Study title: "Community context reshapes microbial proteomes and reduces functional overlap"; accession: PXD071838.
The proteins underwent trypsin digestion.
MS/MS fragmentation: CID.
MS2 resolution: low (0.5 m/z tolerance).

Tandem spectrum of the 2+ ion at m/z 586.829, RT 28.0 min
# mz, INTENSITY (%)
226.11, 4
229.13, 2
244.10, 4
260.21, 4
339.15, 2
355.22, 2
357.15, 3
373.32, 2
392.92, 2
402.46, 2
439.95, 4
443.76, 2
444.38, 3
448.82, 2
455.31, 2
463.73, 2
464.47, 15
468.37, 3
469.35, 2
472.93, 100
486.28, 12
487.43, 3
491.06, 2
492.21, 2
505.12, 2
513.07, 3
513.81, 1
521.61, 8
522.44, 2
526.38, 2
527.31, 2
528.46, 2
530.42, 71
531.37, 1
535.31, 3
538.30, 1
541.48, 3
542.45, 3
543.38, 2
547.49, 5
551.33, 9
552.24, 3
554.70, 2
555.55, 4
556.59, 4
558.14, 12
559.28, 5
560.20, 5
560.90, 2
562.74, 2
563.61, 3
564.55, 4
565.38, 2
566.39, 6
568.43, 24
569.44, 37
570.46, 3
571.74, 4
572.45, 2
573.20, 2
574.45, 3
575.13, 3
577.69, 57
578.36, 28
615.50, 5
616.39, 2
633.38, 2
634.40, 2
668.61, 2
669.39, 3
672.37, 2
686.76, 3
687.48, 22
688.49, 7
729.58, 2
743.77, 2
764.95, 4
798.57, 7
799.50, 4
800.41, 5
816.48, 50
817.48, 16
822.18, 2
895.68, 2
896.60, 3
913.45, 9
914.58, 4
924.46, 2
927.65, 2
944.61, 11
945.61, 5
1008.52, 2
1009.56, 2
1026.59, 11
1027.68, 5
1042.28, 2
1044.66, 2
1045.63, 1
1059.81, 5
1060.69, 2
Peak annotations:
260.21,y_2
373.32,y_3
444.38,y_4
687.48,y_6
816.48,y_7
944.61,y_8
472.93,y_8 2+
530.42,y_9 2+
229.13,b_2
357.15,b_3
486.28,b_4
800.41,b_7
913.45,b_8
1026.59,b_9
669.39,y_6-H2O
798.57,y_7-H2O
468.37,b_4-H2O
577.69,parent-H2O 2+
487.43,b_4 isotope
688.49,y_6 isotope
817.48,y_7 isotope
914.58,b_8 isotope
945.61,y_8 isotope
1027.68,b_9 isotope
Peptide call: IDKEENALLK
Confidence: 99%
Chemical formula: C51H89N13O18
Monoisotopic mass: 1171.6449 Da
Backbone bonds with an ion: 8 of 9
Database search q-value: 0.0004
Neutral mass: 1171.643 Da
Order taken from the database: E5-N6